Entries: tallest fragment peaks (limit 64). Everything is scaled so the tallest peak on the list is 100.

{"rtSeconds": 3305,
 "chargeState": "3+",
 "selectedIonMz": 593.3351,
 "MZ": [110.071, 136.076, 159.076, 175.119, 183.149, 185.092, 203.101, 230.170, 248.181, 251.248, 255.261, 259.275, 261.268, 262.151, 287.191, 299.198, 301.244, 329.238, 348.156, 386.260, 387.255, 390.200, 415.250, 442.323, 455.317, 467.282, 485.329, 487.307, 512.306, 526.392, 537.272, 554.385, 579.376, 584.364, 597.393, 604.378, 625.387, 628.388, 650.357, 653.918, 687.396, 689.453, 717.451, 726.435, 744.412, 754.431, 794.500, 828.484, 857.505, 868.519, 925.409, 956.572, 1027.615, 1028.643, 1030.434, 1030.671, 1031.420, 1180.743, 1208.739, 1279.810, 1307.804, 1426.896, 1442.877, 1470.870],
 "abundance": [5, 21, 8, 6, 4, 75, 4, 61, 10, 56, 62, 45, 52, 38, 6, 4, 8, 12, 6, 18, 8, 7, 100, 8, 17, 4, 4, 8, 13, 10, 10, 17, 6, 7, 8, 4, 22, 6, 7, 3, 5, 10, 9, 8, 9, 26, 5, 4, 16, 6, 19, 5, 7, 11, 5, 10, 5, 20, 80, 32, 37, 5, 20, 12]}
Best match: (+229.16)-GQPLEPK(+229.16)VYTMG - very strong
Theoretical neutral mass: 1776.9850 Da
Error: -0.9 ppm
Share of listed intensity explained: 45%
Cleavages seen: 8 of 11
Neutral mass: 1776.983 Da
Peptide ends: one end was not made by the enzyme
Order taken from the database: P6-K7, T10-G12
Fragment assignments:
- b(1), 287.191
- b(2), 415.250
- b(3), 512.306
- b(4), 625.387
- b(5), 754.431
- b(7), 1208.739
- b(8), 1307.804
- b(9), 1470.870
- a(2), 387.255
- a(4), 597.393
- a(5), 726.435
- a(7), 1180.743
- a(8), 1279.810
- a(9), 1442.877
- PK(+229.16)V internal, 554.385
- EPK(+229.16) internal, 584.364
- PK(+229.16)VY internal, 717.451
- PLEPK(+229.16) internal, 794.500
- Imm-Y, 136.076
- cleaved tag, 230.170

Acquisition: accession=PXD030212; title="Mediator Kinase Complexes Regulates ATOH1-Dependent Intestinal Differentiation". This sample is of Mus musculus origin. Experimental condition: material: small intestinal organoids. The peptides come from proteins digested with trypsin. Source instrument: Orbitrap Exploris 480.